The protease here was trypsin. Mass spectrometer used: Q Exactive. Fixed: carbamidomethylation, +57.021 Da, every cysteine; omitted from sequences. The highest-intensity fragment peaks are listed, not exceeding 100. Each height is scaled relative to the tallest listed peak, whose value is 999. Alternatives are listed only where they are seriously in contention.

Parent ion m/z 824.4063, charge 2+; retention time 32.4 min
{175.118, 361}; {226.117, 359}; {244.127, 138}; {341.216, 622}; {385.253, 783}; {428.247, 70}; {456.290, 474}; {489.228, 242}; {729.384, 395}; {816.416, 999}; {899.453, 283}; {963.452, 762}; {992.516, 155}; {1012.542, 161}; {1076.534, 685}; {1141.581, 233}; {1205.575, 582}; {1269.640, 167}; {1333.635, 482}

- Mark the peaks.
  175.118 [y1]; 385.253 [y3]; 456.290 [y4]; 729.384 [y7]; 816.416 [y8]; 963.452 [y9]; 1076.534 [y10]; 1205.575 [y11]; 1333.635 [y13]; 244.127 [b3]; 899.453 [y9-CH4SO]; 1012.542 [y10-CH4SO]; 1141.581 [y11-CH4SO]; 1269.640 [y13-CH4SO]; 226.117 [b3-H2O]

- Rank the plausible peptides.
  GVSAGAELM(+15.99)SGSEAPIR, 99%